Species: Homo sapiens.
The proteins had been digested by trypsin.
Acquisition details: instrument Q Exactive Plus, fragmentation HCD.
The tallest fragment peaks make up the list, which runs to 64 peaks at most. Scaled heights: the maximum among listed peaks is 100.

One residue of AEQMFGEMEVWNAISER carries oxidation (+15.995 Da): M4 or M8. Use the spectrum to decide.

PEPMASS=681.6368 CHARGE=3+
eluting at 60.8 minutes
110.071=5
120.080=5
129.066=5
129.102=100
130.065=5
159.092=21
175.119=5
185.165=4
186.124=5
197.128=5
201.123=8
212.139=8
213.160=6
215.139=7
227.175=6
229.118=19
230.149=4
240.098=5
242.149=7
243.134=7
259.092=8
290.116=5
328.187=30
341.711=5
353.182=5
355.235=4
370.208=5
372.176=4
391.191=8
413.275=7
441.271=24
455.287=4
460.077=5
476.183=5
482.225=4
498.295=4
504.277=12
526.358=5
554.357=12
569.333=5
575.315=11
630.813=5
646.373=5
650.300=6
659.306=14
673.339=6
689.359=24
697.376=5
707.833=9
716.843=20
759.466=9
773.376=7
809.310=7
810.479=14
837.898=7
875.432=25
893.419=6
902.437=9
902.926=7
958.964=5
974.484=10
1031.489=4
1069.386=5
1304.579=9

Judged by b4 at 476.183 and b7 at 809.310, the fit is to M4 and not to M8. Localized to M4: AEQM(ox)FGEMEVWNAISER.

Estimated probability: 98%
Assignments:
m/z 120.080: imm(F)
m/z 159.092: imm(W)
m/z 175.119: y1
m/z 391.191: y3
m/z 476.183: b4
m/z 504.277: y4
m/z 575.315: y5
m/z 689.359: y6
m/z 809.310: b7
m/z 875.432: y7
m/z 1069.386: b9